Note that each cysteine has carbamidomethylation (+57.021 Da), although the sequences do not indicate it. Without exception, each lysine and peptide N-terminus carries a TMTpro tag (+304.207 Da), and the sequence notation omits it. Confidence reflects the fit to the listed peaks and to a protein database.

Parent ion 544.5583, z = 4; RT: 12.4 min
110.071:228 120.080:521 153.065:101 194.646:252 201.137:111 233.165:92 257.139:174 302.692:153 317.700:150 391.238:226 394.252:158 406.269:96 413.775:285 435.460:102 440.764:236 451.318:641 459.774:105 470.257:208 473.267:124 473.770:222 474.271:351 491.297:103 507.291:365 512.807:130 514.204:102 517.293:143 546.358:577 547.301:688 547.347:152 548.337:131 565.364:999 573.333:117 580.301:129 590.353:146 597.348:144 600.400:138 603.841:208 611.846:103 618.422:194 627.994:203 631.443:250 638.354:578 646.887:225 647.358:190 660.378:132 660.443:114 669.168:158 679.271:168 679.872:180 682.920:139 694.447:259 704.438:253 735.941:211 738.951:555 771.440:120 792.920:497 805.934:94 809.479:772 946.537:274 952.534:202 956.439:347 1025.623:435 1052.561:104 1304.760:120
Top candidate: YLLDHFLSM(ox)GINK
Certainty: 0.99
Modified residues: oxidation on M9
Calculated mass: 2174.2055 Da
Mass error: -0.6 ppm
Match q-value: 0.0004
From protein: Kinesin-like protein KIF21A (KIF21A, Q7Z4S6)
Neutral mass: 2174.204 Da
Order not fixed by the main ion series: Y1-L3, M9-I11
Assigned peaks: {"y2": 565.364, "b4": 809.479, "b6++": 547.301, "y1": 451.318, "b8-H2O++": 638.354, "immonium F": 120.080, "b5": 946.537, "b3": 694.447, "immonium H": 110.071, "b5++": 473.770, "b7++": 603.841, "b8++": 647.358, "y2-NH3": 548.337, "b11++": 805.934}

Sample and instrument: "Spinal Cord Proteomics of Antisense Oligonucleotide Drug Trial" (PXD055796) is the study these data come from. The sample is from Homo sapiens. Sample details: run type: fraction series; material: spinal cord tissue; extract: high-pH reversed-phase peptide fraction; fraction: 49. Proteins were digested with trypsin. Spectra from Orbitrap Astral, fragmentation method HCD.